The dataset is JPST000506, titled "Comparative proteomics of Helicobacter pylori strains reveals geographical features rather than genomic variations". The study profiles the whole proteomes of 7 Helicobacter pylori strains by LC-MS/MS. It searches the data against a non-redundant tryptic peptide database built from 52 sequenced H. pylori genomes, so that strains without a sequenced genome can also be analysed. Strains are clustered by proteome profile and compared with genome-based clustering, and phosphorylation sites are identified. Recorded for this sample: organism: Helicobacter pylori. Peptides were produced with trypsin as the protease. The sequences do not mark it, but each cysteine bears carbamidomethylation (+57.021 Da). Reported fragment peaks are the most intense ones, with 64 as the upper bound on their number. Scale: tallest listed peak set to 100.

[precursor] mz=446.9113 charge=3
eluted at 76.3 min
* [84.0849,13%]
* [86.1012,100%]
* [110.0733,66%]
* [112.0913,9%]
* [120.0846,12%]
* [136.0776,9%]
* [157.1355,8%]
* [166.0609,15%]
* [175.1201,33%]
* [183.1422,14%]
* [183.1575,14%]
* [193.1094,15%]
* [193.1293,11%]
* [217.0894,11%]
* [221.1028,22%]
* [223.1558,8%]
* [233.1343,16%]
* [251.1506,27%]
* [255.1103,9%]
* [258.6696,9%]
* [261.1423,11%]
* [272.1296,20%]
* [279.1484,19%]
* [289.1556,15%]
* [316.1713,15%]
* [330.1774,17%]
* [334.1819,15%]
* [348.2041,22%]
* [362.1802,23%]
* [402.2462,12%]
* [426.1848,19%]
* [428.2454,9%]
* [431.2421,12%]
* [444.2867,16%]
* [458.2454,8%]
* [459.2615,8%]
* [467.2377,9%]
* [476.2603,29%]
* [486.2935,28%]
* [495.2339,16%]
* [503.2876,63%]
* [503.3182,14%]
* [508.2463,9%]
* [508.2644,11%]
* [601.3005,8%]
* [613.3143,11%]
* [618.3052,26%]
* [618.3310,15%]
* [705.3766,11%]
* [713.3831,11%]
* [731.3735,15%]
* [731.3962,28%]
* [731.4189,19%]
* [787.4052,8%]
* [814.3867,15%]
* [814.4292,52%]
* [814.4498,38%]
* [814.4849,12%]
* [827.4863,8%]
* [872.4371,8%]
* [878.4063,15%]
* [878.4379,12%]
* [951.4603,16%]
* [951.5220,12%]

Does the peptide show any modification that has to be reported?
Yes. Modification(s): oxidation on M5.

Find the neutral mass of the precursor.
It is 1337.712 Da, since (m/z − 1.00728) × 3 gives that value.

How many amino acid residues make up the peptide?
The peptide has 11 residues.

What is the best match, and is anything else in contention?
IPIHM(ox)IDTINR
Posterior probability: 99%

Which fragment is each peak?
110.0733 is Imm-H, 175.1201 is y1, 193.1094 is y3-NH3++, 193.1293 is b2-H2O, 272.1296 is y2-NH3, 289.1556 is y2, 402.2462 is y3, 495.2339 is int(PIHM(ox)), 503.2876 is y4, 508.2463 is y8++, 601.3005 is y5-NH3, 613.3143 is y10++, 618.3310 is y5, 713.3831 is y6-H2O, 731.3962 is y6, 878.4379 is y7

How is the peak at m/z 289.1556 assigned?
The peak at m/z 289.1556 is the ion y2, which here means the last 2 residues (NR), charge 1+.

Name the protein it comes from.
RNA polymerase sigma factor RpoD (rpoD, P55993, Helicobacter pylori), residues 509 to 519.

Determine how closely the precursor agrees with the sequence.
Compared with the calculated m/z (446.9115), the error amounts to -0.4 ppm.